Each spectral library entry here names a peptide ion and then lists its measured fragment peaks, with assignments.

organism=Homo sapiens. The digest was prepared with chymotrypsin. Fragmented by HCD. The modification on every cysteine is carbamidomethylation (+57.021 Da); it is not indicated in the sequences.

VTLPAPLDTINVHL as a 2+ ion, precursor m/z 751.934
129.103 4
132.102 3 y1
132.182 3
136.076 4
141.103 13 int PA-CO
166.087 3
169.097 23 int PA
173.129 7 a2
178.313 11
182.082 3
183.113 23 b2-H2O
183.150 8 int LP-CO
189.124 3
197.129 3 int TL-H2O
201.124 16 b2
211.144 11 int LP
215.139 3 int TL
251.176 3
266.151 3 int PAP
268.166 3
269.161 15 y2
282.182 8 int LPA
296.161 4
296.198 31 b3-H2O
326.172 6 int PLD
351.203 3
379.235 4 int LPAP
412.220 4
445.742 6
464.288 4 b5-H2O
468.330 9
482.273 10 y4
482.299 3 b5
494.262 5 int PAPLD
502.284 5 y9-H2O++
511.289 100 y9++
529.786 4
546.808 10 y10++
586.329 4 y11-H2O++
595.334 46 y11++
651.876 22 y12++
654.347 4 int PLDTIN
690.383 3
696.406 14 y6
708.394 3
735.405 3
747.526 3
775.520 13
811.432 22 y7
817.399 3
822.437 3
890.475 9
904.479 3
921.506 12
924.516 9 y8
1003.559 4 y9-H2O
1021.569 89 y9
1058.564 8
1067.538 4
1092.606 17 y10
1171.649 5 y11-H2O
1186.733 4
1189.659 90 y11
1302.743 4 y12
Est. probability: 99%

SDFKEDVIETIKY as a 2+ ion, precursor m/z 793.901
166.087 12
178.314 19
197.129 4
215.139 5
226.119 17
242.187 5
243.134 5
272.172 6
276.171 5
279.171 9
301.163 6
310.177 21 y2
328.224 5
355.162 30
400.232 8
442.195 6
468.247 10
485.321 18
513.316 100
524.309 4 y4
589.823 9
607.274 4 b5
610.369 9
633.326 14
640.347 6
645.339 8
653.352 6 y5
653.844 15
654.345 46
665.327 4
692.874 11 y11++
696.889 10
701.881 4
710.385 6
710.886 31
722.301 4 b6
764.443 4
766.438 5 y6
821.370 8 b7
865.493 14
907.454 8
908.457 9
924.528 10
925.531 12
934.452 8 b8
934.513 10
935.516 12
952.523 43
953.526 56
975.480 5
976.481 7
980.533 6 y8
1063.496 5 b9
1072.534 30
1073.536 59
1109.574 12 y9
1146.533 7 b10-H2O
1164.544 8 b10
1177.635 5
1178.638 12
1259.620 5 b11-H2O
1277.629 6 b11
1306.677 7
1307.680 22
Est. probability: 99%

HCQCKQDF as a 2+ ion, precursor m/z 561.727
110.072 82 imm H
120.081 11 imm F
129.103 20
138.067 7
155.093 14
166.087 23 y1
195.114 6
235.109 4
244.094 9 int QD
263.104 4 y2-H2O
270.103 5 a2
281.071 6
281.114 16 y2
289.098 8 int CQ
289.134 11 int CK
298.098 46 b2
317.137 5
357.646 4 b5++
366.159 19
391.163 16 y3-H2O
399.183 5
404.157 6
407.678 5
408.147 14 b3-H2O
409.173 8 y3
412.670 42 b6-H2O++
413.165 7 b6-NH3++
414.248 11
417.193 7 int QCK
421.675 43 b6++
423.673 4
426.157 13 b3
449.129 9 int CQC
470.184 4 b7-H2O++
470.676 17 b7-NH3++
479.189 100 b7++
488.194 36
493.199 4 y7++
495.179 6
530.213 4
537.269 10 y4
538.726 12
544.210 5
544.290 4
552.723 9 prec-H2O++
553.216 33 prec-NH3++
558.193 7 a4
577.224 7 int CQCK
586.188 33 b4
603.215 17
660.279 4
687.273 7
688.258 5
697.300 8 y5
705.283 7
714.283 48 b5
807.348 6 y6-H2O
808.333 8 y6-NH3
820.310 12
824.331 9 b6-H2O
825.357 5 y6
842.342 4 b6
968.363 8 y7-NH3
985.389 22 y7
Est. probability: 99%